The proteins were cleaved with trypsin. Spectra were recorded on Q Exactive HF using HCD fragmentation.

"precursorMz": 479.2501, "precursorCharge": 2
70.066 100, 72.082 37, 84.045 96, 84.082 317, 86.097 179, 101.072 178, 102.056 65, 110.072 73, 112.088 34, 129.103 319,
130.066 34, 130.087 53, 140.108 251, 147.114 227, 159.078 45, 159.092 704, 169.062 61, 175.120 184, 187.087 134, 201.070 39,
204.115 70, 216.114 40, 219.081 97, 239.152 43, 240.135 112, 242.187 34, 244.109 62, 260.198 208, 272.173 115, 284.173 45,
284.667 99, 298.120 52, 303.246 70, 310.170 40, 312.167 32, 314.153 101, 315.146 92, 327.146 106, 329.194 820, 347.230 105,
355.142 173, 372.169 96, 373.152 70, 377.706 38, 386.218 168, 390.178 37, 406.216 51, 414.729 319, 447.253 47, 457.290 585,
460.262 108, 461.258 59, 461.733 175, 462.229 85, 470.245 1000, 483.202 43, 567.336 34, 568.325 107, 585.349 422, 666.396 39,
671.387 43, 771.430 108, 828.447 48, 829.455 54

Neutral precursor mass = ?
It is 956.486 Da, since (m/z − 1.00728) × 2 gives that value.

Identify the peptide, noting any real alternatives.
EGWQKGPR
Probability: 99%

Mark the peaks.
470.25 is precursor-H2O 2+, 329.19 is y3, 159.09 is imm(W), 457.29 is y4, 585.35 is y5, 414.73 is y7 2+, 84.08 is imm(K-NH3), 175.12 is y1, 101.07 is imm(Q), 355.14 is b3-H2O, 386.22 is y6 2+, 272.17 is y2, 771.43 is y6, 568.33 is y5-NH3, 70.07 is imm(P), 284.67 is y5-NH3 2+, 372.17 is int(GWQ), 84.05 is imm(E-H2O), 315.15 is int(WQ), 373.15 is b3, 102.06 is a1, 244.11 is int(GW), 169.06 is b2-H2O, 406.22 is y7-NH3 2+, 828.45 is y7, 159.08 is a2, 483.20 is b4-H2O, 216.11 is int(GW-CO), 377.71 is y6-NH3 2+, 112.09 is imm(R-NH3), 312.17 is y3-NH3